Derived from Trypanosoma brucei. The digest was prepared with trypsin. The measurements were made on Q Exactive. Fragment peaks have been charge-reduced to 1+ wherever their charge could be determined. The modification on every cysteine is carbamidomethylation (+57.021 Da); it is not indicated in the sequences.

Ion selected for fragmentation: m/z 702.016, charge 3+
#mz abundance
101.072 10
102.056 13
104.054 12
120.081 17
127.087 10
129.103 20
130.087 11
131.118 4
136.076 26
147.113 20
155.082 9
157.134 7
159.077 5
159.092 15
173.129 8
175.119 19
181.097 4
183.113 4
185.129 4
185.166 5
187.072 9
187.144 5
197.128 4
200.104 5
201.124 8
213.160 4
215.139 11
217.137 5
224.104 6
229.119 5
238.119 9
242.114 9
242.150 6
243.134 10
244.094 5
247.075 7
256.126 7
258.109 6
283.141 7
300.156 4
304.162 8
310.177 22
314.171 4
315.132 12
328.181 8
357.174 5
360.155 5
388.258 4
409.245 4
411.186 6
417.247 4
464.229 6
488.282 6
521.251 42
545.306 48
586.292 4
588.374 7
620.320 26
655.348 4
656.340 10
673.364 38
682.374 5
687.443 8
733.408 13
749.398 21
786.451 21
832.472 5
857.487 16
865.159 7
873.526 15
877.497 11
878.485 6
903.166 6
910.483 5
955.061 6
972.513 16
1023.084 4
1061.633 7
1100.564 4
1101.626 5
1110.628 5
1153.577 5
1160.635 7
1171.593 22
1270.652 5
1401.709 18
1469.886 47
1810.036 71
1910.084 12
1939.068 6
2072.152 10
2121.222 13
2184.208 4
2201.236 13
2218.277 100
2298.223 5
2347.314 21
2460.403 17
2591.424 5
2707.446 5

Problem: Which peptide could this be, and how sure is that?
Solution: {"GTTYYFTVAQDALQGALER": "99%"}

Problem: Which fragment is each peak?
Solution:
- Q immonium, 101.072
- E immonium, 102.056
- F immonium, 120.081
- Y immonium, 136.076
- b2, 159.077
- y1, 175.119
- b3-H2O, 242.114
- int(GAL), 242.150
- int(DAL), 300.156
- y2, 304.162
- int(ALE), 314.171
- int(AQD), 315.132
- y6-H2O++, 328.181
- y3, 417.247
- y4, 488.282
- y5, 545.306
- y6-H2O, 655.348
- y6-NH3, 656.340
- y6, 673.364
- y7, 786.451
- y8, 857.487
- y9, 972.513
- y10, 1100.564